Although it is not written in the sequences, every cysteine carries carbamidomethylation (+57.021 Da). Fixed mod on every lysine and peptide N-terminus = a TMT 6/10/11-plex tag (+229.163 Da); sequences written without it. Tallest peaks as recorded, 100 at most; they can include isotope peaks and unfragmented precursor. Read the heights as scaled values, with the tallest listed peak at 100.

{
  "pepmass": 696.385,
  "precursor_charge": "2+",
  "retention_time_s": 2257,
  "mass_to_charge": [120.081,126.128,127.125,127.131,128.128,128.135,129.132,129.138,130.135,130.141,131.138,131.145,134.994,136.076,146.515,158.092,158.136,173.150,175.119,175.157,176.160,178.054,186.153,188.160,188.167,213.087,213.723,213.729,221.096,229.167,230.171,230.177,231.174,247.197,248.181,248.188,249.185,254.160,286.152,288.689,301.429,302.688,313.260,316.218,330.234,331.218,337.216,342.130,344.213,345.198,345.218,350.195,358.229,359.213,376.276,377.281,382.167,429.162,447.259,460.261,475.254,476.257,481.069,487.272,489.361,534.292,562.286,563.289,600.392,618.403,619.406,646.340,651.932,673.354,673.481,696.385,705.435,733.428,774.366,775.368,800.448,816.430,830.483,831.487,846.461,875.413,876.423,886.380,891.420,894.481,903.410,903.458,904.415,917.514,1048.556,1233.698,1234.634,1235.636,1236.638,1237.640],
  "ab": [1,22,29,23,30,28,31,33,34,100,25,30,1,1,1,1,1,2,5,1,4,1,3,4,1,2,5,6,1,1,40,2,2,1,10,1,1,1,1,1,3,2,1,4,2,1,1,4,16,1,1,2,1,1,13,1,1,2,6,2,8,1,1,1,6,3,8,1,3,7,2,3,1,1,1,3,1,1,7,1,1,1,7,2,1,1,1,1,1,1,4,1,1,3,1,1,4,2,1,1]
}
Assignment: NMSPDEIK [confident, 99%]
Mods: only the fixed ones | Calculated monoisotopic mass: 1390.7532 Da | Cleavages seen: 7 of 7 | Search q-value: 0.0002 | Protein match: SAP30-binding protein (Sap30bp, Q02614) | Position in protein: 111-118 | Taxon: Mus musculus | Precursor neutral mass: 1390.755 Da
Fragment matches: reporter 130.141 | whole tag 230.171 | reporter 130.135 | reporter 129.138 | reporter 129.132 | reporter 128.128 | reporter 131.145 | reporter 127.125 | reporter 128.135 | reporter 131.138 | reporter 127.131 | reporter 126.128 | b1 344.213 | y1 376.276 | b3 562.286 | b2 475.254 | b5 774.366 | y3 618.403 | y5 830.483 | a2 447.259 | y2 489.361 | a1 316.218 | internal-PDE 342.130 | b6 903.410 | a3 534.292 | precursor++ 696.385 | y3-H2O 600.392 | y6 917.514 | internal-PD 213.087 | y5 iso1 831.487 | y3 iso1 619.406 | internal-SPDE 429.162 | whole tag iso1 231.174 | y7 1048.556 | y4 733.428 | a6 875.413 | b3 iso1 563.289 | y1 iso1 377.281 | b1 iso1 345.218 | b6-NH3 886.380 | a6 iso1 876.423 | b6 iso1 904.415 | b5 iso1 775.368 | b2 iso1 476.257

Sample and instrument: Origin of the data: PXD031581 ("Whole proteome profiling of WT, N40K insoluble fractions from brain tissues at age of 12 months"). Species: Mus musculus. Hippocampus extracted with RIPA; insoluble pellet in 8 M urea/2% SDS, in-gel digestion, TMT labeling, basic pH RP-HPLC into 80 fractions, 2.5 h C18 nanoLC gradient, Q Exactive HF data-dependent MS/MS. The sample: run type: fraction series; material: hippocampus; time: 12 months of age; extract: RIPA-insoluble fraction (8 M urea, 2% SDS); tmt mix: wild type and N40K transgenic; fraction: 35. Enzyme: trypsin. MS2 spectra: HCD, acquired on Q Exactive HF.